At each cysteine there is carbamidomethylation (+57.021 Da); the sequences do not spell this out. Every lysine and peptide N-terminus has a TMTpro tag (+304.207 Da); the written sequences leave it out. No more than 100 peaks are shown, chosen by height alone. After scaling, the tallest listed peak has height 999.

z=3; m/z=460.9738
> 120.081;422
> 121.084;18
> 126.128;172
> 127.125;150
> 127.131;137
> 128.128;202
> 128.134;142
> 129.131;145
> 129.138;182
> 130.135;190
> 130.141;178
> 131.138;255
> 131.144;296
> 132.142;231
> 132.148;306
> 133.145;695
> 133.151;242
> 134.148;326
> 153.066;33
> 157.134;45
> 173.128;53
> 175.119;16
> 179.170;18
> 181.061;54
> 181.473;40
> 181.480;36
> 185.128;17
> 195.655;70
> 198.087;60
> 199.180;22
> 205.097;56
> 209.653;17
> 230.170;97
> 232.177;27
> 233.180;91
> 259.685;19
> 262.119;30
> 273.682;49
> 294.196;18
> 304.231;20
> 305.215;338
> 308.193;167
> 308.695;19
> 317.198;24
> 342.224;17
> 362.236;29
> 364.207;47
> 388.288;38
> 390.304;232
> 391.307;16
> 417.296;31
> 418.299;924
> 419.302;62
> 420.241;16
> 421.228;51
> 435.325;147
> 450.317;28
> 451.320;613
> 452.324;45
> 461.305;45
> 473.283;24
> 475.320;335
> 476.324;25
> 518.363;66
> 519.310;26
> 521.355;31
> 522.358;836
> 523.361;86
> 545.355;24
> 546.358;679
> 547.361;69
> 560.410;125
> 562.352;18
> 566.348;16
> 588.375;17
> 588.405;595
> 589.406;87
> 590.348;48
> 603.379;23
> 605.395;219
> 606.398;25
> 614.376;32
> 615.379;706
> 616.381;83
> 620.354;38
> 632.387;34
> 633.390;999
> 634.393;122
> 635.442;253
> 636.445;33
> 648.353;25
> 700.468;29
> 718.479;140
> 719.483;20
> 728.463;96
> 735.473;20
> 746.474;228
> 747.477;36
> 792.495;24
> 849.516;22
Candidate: LQSLLAK
P(correct): 0.99
Close rivals: none found
PTMs: only the fixed ones; Chemical formula: C51[13C]14H115N11[15N]4O16; Theoretical neutral mass: 1379.8997 Da; Precursor error: -0.1 ppm; Bonds covered: 6 of 6; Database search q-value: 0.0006; Neutral mass: 1379.900 Da; Stretches of unproven order: none
Peak identities:
- b3, 633.390
- b1, 418.299
- y2, 522.358
- b3-H2O, 615.379
- reporter ion, 133.145
- b2, 546.358
- y1, 451.320
- cleaved tag, 305.215
- reporter ion, 134.148
- reporter ion, 132.148
- reporter ion, 131.144
- reporter ion, 131.138
- y3, 635.442
- reporter ion, 133.151
- a1, 390.304
- reporter ion, 132.142
- b4, 746.474
- a3, 605.395
- reporter ion, 128.128
- reporter ion, 130.135
- reporter ion, 129.138
- reporter ion, 130.141
- reporter ion, 126.128
- reporter ion, 127.125
- reporter ion, 129.131
- reporter ion, 128.134
- a4, 718.479
- reporter ion, 127.131
- b3 M+1, 634.393
- b4-H2O, 728.463
- y2 M+1, 523.361
- b3-H2O M+1, 616.381
- b2 M+1, 547.361
- a2, 518.363
- b1 M+1, 419.302
- y1 M+1, 452.324
- LA-CO internal, 157.134
- b4 M+1, 747.477
- y3 M+1, 636.445
- a3 M+1, 606.398
- a4 M+1, 719.483
- LA internal, 185.128
- a1 M+1, 391.307

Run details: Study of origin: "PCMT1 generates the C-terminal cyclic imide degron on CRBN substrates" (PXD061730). The study's record names Homo sapiens and Mus musculus. Sample conditions: run type: fraction series; material: hippocampus; tmt channels: wild type and Crbn knockout mice (4 each); fraction: 14. Enzyme used for proteolysis: trypsin. Mass spectrometer: Orbitrap Eclipse. Fragmentation method: HCD.